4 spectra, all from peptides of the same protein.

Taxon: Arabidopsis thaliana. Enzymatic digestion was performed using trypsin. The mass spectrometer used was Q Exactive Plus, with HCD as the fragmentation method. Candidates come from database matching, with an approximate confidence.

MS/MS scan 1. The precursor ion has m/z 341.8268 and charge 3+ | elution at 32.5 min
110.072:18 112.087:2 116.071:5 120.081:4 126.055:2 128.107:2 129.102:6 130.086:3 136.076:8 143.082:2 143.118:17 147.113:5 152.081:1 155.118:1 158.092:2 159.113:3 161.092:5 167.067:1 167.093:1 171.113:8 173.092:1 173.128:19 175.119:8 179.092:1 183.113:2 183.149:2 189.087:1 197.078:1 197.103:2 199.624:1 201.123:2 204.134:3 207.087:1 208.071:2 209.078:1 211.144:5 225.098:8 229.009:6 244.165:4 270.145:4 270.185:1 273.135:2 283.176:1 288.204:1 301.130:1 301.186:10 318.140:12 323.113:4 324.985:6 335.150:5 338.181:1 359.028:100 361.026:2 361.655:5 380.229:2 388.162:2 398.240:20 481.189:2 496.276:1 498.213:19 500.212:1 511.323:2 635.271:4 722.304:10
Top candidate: TSLSHYC[Carbamidomethyl]R 99%
Ions assigned:
y3 498.21
immonium H 110.07
y4++ 318.14
y5 722.30
y1 175.12
immonium Y 136.08
y5++ 361.66
y2 335.15
a2 161.09
y4 635.27
y3-NH3 481.19
SHY internal 388.16
immonium R-NH3 112.09
y1-NH3 158.09
LSH internal 338.18
b2 189.09

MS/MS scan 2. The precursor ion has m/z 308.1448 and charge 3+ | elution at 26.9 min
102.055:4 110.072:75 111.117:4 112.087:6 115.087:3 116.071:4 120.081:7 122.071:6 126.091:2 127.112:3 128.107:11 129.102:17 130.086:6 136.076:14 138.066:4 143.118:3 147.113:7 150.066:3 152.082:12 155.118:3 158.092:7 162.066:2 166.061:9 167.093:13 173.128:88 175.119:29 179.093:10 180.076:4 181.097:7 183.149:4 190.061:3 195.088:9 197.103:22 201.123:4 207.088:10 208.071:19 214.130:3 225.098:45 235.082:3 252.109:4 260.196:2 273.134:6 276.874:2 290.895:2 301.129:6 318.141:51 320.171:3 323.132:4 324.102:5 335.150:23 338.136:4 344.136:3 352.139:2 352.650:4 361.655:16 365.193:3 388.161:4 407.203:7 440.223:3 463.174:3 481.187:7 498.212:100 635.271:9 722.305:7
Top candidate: SLSHYC[Carbamidomethyl]R 99%
Ions assigned:
y3 498.21
a2 173.13
immonium H 110.07
y4++ 318.14
SH internal 225.10
y1 175.12
y2 335.15
SH-CO internal 197.10
y5++ 361.66
immonium Y 136.08
SH-H2O internal 207.09
y4 635.27
y5 722.31
y3-NH3 481.19
y1-NH3 158.09
b4-H2O 407.20
HY internal 301.13
immonium R-NH3 112.09
HY-CO internal 273.13
YC[Carbamidomethyl] internal 324.10
SHY internal 388.16
b2 201.12
y5-H2O++ 352.65

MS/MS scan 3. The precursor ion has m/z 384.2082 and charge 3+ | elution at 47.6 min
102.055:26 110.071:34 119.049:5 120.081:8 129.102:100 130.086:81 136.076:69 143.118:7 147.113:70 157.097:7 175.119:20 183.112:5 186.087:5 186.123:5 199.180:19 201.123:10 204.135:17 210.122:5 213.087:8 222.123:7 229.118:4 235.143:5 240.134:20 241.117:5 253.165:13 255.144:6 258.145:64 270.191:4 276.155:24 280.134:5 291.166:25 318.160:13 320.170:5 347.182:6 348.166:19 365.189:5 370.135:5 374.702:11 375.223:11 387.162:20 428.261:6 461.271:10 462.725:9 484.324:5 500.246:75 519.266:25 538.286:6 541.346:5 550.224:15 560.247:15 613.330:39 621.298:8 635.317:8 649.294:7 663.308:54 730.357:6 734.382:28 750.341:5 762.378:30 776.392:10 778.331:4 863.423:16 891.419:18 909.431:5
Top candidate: LLRDDYVEK 99%
Ions assigned:
y1-H2O 129.10
y1-NH3 130.09
LRDD internal 500.25
y1 147.11
immonium Y 136.08
y2-H2O 258.15
b5 613.33
immonium E 102.06
y8++ 519.27
y2 276.16
RDD internal 387.16
a2 199.18
RDDY internal 550.22
y3 375.22
b6 776.39
y7++ 462.73
y4 538.29

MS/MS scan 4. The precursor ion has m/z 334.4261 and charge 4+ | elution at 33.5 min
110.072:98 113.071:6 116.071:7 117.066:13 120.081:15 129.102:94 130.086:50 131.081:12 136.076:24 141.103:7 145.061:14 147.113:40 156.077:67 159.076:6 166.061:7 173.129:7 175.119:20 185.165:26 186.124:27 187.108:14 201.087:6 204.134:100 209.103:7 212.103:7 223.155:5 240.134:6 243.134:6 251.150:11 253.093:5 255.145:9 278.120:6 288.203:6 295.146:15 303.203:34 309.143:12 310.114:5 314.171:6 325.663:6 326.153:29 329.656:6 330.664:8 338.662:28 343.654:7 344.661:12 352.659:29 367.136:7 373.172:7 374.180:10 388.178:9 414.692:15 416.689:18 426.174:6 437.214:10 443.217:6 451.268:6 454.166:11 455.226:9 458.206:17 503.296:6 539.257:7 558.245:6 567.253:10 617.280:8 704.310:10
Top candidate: SGGDHIHAGTVVGK 99%
Ions assigned:
y2 204.13
immonium H 110.07
y1-H2O 129.10
y1-NH3 130.09
y1 147.11
y3 303.20
b7++ 352.66
y2-H2O 186.12
b9++ 416.69
b10-H2O++ 458.21
b2 145.06
y2-NH3 187.11
a2 117.07
GT-CO internal 131.08
b5 454.17
HI internal 251.15
b6 567.25
b7 704.31
b8++ 388.18
a6 539.26
b7-H2O++ 343.65
HA internal 209.10
GGDH internal 367.14
GT internal 159.08
a5 426.17
HI-CO internal 223.16
DH internal 253.09
GDH internal 310.11

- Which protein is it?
  Ribulose bisphosphate carboxylase large chain (rbcL, O03042).

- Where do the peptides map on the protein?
  TSLSHYCR (278-285), SLSHYCR (279-285), SGGDHIHAGTVVGK (321-334), LLRDDYVEK (348-356).

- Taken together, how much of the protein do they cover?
  The sequence coverage is 31 of 479 residues, equal to 6%.